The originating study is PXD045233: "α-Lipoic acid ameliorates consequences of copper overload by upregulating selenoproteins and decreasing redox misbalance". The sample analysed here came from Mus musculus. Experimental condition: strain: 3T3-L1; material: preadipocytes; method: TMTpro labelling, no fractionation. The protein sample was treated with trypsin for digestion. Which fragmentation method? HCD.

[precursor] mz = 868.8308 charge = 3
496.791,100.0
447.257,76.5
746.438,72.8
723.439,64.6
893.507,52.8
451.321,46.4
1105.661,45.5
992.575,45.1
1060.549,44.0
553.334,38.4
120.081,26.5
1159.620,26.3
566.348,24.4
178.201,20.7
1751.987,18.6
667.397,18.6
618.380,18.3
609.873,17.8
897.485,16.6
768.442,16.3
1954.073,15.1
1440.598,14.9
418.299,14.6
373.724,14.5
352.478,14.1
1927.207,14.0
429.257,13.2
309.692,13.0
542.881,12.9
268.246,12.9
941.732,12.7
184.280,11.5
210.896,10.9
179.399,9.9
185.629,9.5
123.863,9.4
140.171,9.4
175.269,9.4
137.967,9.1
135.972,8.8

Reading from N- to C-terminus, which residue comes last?
The residue is lysine (K).

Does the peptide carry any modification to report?
Yes, list a TMTpro tag on the N-terminus and a TMTpro tag on K17.

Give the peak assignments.
y1 +K(tmtpro) (451.32), y2 +D (566.35), y3 +T (667.40), y4 +T (768.44), y5 +E (897.49), y6 +Y (1060.55), y7 +V (1159.62), b1 +(tmtpro)-L (418.30), b3 +AE (618.38), b4 +Q (746.44), b5 +F (893.51), b6 +V (992.58), b7 +L (1105.66), immonium F (120.08)

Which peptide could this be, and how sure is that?
(tmtpro)-LAEQFVLLNLVYETTDK(tmtpro) 99%

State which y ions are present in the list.
y1, y2, y3, y4, y5, y6 and y7.

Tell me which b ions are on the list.
b1, b3, b4, b5, b6 and b7.